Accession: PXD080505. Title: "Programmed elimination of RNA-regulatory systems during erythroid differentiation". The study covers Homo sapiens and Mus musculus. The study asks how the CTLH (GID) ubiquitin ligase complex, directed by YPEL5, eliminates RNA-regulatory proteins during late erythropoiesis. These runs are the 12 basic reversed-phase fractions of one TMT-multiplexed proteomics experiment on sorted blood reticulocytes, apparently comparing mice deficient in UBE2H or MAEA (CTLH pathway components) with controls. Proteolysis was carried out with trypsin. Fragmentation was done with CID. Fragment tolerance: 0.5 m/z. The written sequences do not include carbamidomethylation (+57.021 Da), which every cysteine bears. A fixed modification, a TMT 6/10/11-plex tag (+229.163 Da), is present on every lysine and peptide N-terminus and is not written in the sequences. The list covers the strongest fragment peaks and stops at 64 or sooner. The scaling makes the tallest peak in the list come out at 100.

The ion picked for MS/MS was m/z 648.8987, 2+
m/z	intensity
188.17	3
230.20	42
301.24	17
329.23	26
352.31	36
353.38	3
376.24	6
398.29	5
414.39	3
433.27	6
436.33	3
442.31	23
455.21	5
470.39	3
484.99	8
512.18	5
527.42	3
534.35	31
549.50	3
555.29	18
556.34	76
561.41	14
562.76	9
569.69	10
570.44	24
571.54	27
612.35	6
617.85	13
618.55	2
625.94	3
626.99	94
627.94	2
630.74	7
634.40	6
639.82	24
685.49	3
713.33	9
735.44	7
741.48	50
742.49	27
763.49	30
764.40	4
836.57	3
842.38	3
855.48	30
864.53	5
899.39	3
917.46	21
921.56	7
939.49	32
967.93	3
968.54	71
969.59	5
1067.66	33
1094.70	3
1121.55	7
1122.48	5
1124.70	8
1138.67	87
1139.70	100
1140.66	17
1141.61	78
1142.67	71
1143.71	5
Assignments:
m/z 376.24: y1 +K
m/z 433.27: y2 +G
m/z 534.35: y3 +T
m/z 685.49: y4 +E[Cation:Na]
m/z 855.48: y6 +LG
m/z 968.54: y7 +L
m/z 484.99: y7^2+
m/z 329.23: b1 +V
m/z 442.31: b2 +L
m/z 555.29: b3 +L
m/z 612.35: b4 +G
m/z 763.49: b5 +E[Cation:Na]
m/z 864.53: b6 +T
m/z 921.56: b7 +G
m/z 301.24: a1
m/z 414.39: a2
m/z 527.42: a3
m/z 735.44: a5
m/z 836.57: a6
m/z 639.82: prec-H2O^2+
m/z 764.40: b5 isotope
m/z 969.59: y7 isotope
Match: VLLGETGK with a sodium ion in place of a proton (+21.982 Da); the site is not settled (prob. 90%)
Measured neutral mass: 1295.783 Da